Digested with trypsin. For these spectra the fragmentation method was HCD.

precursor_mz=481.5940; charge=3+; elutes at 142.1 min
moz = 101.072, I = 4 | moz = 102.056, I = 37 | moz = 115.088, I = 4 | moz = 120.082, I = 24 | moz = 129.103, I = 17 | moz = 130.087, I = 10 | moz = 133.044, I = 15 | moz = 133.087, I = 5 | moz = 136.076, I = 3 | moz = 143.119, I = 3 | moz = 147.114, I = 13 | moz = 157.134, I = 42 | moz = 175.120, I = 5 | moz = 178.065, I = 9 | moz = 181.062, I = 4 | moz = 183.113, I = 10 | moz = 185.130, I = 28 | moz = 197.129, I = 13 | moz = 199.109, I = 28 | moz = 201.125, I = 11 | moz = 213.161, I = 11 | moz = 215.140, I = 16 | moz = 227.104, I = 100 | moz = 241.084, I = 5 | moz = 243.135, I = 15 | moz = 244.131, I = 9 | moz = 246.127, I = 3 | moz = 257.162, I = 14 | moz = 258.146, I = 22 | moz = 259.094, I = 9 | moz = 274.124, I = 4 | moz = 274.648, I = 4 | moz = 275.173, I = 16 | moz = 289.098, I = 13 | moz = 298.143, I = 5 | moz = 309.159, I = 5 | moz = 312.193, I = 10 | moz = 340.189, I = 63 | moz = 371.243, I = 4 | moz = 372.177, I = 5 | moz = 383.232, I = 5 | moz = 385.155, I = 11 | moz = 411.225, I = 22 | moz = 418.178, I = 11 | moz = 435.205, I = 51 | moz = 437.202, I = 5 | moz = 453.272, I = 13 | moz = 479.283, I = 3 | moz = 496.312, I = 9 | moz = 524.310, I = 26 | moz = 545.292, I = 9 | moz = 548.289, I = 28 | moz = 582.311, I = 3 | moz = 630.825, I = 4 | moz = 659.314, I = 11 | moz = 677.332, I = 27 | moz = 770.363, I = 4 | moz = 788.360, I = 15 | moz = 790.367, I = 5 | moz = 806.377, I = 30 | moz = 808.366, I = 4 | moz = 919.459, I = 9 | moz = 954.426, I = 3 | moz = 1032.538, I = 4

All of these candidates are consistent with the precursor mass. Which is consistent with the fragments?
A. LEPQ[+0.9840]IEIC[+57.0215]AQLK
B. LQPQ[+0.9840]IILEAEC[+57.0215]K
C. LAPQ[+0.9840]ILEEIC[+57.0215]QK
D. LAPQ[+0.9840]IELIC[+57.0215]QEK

Chosen: C (LAPQ[+0.9840]ILEEIC[+57.0215]QK).

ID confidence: firm, 99%
Identified fragments:
101.07 → Q immonium
102.06 → E immonium
129.10 → y1-H2O
130.09 → y1-NH3
133.04 → C(cam) immonium
147.11 → y1
157.13 → a2
185.13 → b2
257.16 → y2-H2O
258.15 → y2-NH3
274.65 → y4++
275.17 → y2
298.14 → internal-APQ[+0.9840]
340.19 → internal-PQ[+0.9840]I
372.18 → internal-LEE
383.23 → a4
411.23 → b4
418.18 → y3-NH3
435.21 → y3
453.27 → internal-PQ[+0.9840]IL
496.31 → a5
524.31 → b5
548.29 → y4
677.33 → y5
788.36 → y6-H2O
806.38 → y6
919.46 → y7
1032.54 → y8